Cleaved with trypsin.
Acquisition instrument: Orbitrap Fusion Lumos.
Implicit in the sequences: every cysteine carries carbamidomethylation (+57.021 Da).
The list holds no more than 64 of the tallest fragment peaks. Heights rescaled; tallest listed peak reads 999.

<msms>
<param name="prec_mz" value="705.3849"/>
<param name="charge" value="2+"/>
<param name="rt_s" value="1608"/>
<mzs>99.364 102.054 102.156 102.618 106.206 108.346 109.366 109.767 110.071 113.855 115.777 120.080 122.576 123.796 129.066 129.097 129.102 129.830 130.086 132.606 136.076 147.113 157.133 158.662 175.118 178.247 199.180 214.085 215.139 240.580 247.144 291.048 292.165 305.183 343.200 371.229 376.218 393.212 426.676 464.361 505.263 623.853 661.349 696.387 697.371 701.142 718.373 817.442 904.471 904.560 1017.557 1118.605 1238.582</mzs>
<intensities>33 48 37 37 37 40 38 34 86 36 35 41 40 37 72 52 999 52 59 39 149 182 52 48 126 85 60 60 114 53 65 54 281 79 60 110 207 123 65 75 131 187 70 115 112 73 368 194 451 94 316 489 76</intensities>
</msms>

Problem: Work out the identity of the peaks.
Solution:
* 102.054 = imm E
* 129.066 = internal AG
* 129.102 = y1-H2O
* 130.086 = y1-NH3
* 136.076 = imm Y
* 147.113 = y1
* 215.139 = internal TI
* 292.165 = b2
* 305.183 = y3
* 376.218 = y4
* 393.212 = b3
* 505.263 = y5
* 623.853 = y13^2
* 661.349 = y7
* 718.373 = y8
* 817.442 = y9
* 904.471 = y10
* 1017.557 = y11
* 1118.605 = y12

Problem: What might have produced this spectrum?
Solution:
1. YKTISVGGVEAGTK [99%]

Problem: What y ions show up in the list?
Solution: y1, y3, y4, y5, y7, y8, y9, y10, y11, y12 and y13.

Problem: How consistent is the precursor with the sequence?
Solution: Theoretical m/z 705.3854; mass error -0.7 ppm.

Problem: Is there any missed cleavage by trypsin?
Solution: The peptide has 1, after K2.

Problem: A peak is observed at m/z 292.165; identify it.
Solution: The ion observed at m/z 292.165 is b2. It represents the first 2 residues (YK), charge 1+.